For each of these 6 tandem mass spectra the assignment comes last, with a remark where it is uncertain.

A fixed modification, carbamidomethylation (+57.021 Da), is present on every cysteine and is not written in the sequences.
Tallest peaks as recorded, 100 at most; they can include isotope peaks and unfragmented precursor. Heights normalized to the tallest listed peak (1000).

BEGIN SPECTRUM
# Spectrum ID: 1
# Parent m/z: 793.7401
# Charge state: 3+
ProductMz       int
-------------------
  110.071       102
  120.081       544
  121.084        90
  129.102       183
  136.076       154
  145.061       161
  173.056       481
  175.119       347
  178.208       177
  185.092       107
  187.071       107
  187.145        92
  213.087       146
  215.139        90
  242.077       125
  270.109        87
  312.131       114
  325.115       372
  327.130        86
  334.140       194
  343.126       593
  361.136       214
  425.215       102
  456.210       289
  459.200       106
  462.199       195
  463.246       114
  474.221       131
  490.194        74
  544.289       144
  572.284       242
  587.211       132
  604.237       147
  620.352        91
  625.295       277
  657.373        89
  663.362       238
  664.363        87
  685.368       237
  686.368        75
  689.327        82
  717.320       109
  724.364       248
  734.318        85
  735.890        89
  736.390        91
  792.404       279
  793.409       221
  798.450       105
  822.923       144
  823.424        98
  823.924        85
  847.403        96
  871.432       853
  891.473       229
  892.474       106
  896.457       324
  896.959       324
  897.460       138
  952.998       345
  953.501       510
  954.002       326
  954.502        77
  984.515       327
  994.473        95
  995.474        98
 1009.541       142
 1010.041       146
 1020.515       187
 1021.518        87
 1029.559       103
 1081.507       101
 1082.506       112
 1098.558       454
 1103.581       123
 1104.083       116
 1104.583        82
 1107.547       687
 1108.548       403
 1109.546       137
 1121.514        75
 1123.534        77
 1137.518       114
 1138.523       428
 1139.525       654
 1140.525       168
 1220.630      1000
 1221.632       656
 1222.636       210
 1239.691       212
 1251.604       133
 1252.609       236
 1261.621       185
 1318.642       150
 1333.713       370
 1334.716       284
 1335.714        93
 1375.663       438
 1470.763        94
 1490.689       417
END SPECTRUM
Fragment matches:
175.119 y1
463.246 y3
663.362 y5
891.473 y7
1020.515 y8
1107.547 y9
1220.630 y10
1333.713 y11
1470.763 y12
735.890 y12 2+
822.923 y14 2+
896.457 y15 2+
952.998 y16 2+
1009.541 y17 2+
1103.581 y19 2+
312.131 internal-SSH
425.215 internal-SSHI
459.200 internal-FSSH
490.194 internal-ESIC
110.071 imm. H
120.081 imm. F
121.084 imm. F isotope
664.363 y5 isotope
736.390 y12 2+ isotope
823.424 y14 2+ isotope
823.924 y14 2+ 2nd isotope
892.474 y7 isotope
896.959 y15 2+ isotope
897.460 y15 2+ 2nd isotope
953.501 y16 2+ isotope
954.002 y16 2+ 2nd isotope
954.502 y16 2+ 3rd isotope
1010.041 y17 2+ isotope
1021.518 y8 isotope
1104.083 y19 2+ isotope
1104.583 y19 2+ 2nd isotope
1108.548 y9 isotope
1109.546 y9 2nd isotope
1221.632 y10 isotope
1222.636 y10 2nd isotope
1334.716 y11 isotope
1335.714 y11 2nd isotope
Candidate sequences:
- [Acetyl]-ESTILFSSHILSEVESICKR picked at isotope +2 (prob. 0.99)
Modified residues: acetylation on the N-terminus

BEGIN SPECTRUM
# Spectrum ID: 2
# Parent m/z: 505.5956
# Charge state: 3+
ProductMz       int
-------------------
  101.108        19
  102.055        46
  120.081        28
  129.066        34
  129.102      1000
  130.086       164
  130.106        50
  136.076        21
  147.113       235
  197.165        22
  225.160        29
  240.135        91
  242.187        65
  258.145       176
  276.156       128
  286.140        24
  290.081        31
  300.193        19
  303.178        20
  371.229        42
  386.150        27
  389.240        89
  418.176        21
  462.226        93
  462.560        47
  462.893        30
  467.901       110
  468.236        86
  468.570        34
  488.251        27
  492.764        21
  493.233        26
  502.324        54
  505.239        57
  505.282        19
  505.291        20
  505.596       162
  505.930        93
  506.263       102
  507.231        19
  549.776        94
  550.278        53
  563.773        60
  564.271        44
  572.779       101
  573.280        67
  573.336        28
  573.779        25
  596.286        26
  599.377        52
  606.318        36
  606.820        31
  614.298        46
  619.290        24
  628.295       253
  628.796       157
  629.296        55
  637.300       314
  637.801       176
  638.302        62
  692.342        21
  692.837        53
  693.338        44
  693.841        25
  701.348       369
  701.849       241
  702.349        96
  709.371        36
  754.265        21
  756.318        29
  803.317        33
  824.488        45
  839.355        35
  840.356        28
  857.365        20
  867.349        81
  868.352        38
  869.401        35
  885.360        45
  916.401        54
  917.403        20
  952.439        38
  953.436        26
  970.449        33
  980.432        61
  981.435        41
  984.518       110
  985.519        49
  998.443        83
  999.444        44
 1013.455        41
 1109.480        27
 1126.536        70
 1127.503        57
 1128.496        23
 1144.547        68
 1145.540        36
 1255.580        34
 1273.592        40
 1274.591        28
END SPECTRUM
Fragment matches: none made
Candidate sequences: no reliable match

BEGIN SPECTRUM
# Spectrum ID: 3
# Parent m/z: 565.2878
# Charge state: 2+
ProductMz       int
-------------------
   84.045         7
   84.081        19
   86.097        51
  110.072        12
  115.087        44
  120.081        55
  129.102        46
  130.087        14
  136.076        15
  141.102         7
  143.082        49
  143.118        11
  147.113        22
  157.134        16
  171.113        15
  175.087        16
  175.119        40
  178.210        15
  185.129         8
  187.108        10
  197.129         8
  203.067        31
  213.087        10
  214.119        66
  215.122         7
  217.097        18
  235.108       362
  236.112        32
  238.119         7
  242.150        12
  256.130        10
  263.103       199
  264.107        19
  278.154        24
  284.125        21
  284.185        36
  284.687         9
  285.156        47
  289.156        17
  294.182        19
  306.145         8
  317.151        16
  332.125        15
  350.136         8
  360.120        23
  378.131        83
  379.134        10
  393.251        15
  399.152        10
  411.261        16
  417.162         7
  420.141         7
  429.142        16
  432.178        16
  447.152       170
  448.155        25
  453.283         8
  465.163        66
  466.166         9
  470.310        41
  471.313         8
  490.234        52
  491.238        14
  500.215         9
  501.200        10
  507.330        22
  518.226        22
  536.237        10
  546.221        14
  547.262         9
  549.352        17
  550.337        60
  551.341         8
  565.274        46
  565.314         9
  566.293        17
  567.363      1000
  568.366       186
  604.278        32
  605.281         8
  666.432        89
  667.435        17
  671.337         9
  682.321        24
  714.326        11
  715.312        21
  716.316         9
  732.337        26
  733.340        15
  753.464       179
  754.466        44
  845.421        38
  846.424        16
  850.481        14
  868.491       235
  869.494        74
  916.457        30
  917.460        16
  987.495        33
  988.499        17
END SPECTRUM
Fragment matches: none made
Candidate sequences: no reliable match

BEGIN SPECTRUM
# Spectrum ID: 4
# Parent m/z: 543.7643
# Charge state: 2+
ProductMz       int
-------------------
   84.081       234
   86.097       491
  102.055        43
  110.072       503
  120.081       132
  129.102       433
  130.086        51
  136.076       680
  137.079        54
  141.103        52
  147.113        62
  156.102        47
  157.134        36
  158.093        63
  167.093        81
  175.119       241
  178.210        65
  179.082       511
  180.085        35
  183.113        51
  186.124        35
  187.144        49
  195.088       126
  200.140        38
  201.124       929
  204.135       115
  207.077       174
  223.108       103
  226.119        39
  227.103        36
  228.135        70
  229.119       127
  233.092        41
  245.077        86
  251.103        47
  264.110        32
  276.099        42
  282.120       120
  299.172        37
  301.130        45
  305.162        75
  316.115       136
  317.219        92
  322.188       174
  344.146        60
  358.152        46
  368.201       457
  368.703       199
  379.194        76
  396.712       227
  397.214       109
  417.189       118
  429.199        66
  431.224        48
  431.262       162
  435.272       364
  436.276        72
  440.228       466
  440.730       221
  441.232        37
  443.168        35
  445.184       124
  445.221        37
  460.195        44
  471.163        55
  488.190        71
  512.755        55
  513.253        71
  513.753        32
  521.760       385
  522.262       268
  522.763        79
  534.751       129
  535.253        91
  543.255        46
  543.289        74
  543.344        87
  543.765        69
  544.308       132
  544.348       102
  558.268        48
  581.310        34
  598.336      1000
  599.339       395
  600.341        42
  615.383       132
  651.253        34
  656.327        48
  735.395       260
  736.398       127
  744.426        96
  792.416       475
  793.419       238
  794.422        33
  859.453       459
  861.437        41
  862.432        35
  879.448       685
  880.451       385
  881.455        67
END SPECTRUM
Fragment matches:
175.119 y1
322.188 y2
435.272 y3
598.336 y4
735.395 y5
368.201 y5 2+
792.416 y6
396.712 y6 2+
879.448 y7
440.228 y7 2+
158.093 y1-NH3
305.162 y2-NH3
581.310 y4-NH3
861.437 y7-H2O
431.224 y7-H2O 2+
167.093 internal-GH-CO
195.088 internal-GH
264.110 internal-SGH-H2O
282.120 internal-SGH
301.130 internal-HY
358.152 internal-GHY
445.184 internal-SGHY
86.097 imm. L/I
110.072 imm. H
120.081 imm. F
136.076 imm. Y
137.079 imm. Y isotope
368.703 y5 2+ isotope
397.214 y6 2+ isotope
436.276 y3 isotope
440.730 y7 2+ isotope
441.232 y7 2+ 2nd isotope
599.339 y4 isotope
600.341 y4 2nd isotope
736.398 y5 isotope
793.419 y6 isotope
794.422 y6 2nd isotope
862.432 y7-H2O isotope
880.451 y7 isotope
881.455 y7 2nd isotope
Candidate sequences:
- [Acetyl]-YSGHYLFR picked at isotope +2 (prob. 0.90)
Modified residues: acetylation on the N-terminus

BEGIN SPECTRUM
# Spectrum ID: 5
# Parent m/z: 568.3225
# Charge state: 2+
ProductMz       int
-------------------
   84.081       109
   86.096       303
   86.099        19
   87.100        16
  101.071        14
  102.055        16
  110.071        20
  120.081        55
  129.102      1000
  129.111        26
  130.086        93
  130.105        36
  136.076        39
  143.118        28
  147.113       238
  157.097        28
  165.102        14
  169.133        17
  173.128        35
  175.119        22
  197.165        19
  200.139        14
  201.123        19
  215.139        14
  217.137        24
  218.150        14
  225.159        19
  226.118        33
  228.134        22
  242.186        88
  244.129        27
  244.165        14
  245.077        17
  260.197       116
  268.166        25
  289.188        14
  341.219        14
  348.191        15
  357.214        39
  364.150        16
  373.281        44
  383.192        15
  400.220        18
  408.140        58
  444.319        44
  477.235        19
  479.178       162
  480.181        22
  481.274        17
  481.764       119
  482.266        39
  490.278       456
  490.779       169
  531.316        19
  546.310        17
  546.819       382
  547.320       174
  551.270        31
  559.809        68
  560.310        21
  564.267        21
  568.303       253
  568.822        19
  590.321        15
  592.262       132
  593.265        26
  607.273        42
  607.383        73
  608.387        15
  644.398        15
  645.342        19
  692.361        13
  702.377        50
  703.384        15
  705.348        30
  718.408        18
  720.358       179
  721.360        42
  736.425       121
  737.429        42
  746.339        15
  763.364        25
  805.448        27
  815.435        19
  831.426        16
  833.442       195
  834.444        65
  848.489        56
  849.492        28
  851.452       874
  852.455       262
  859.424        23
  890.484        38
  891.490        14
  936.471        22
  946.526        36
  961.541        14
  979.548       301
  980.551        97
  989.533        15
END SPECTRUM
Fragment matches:
147.113 y1
260.197 y2
373.281 y3
444.319 y4
607.383 y5
736.425 y6
851.452 y7
979.548 y8
490.278 y8 2+
129.102 y1-H2O
130.086 y1-NH3
242.186 y2-H2O
718.408 y6-H2O
833.442 y7-H2O
961.541 y8-H2O
481.274 y8-H2O 2+
481.764 y8-NH3 2+
244.129 internal-KD
245.077 internal-DE
348.191 internal-YAL
364.150 internal-EYA
408.140 internal-DEY
477.235 internal-EYAL
479.178 internal-DEYA
84.081 imm. K-NH3
86.096 imm. L/I
102.055 imm. E
136.076 imm. Y
87.100 imm. L/I isotope
130.105 y1-H2O isotope
480.181 internal-DEYA isotope
482.266 y8-NH3 2+ isotope
490.779 y8 2+ isotope
608.387 y5 isotope
737.429 y6 isotope
834.444 y7-H2O isotope
852.455 y7 isotope
980.551 y8 isotope
Candidate sequences:
- [Acetyl]-IKDEYALIK picked at isotope +1 (prob. 0.90)
Modified residues: acetylation on the N-terminus

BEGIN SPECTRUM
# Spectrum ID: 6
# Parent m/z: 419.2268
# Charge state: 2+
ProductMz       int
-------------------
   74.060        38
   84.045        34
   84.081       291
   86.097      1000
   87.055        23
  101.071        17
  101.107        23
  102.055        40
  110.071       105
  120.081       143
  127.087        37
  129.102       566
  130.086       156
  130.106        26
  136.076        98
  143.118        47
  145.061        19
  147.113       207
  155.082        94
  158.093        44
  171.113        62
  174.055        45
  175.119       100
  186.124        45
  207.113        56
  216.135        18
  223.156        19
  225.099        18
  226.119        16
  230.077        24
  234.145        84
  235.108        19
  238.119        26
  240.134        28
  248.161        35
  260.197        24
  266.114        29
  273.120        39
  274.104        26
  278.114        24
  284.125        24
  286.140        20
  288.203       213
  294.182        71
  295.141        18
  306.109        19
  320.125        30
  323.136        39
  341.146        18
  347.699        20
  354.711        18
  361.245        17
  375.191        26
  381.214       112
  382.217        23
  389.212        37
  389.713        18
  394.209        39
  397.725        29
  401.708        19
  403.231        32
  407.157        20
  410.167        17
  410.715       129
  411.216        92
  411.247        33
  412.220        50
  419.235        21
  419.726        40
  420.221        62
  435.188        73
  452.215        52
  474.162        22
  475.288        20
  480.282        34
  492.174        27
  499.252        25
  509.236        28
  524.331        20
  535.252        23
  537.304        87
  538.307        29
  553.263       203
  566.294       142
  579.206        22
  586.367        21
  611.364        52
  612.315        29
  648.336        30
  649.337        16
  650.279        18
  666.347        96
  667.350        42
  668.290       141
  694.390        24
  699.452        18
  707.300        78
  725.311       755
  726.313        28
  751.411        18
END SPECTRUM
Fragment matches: none made
Candidate sequences: unknown

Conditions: The sample material stems from Borreliella burgdorferi. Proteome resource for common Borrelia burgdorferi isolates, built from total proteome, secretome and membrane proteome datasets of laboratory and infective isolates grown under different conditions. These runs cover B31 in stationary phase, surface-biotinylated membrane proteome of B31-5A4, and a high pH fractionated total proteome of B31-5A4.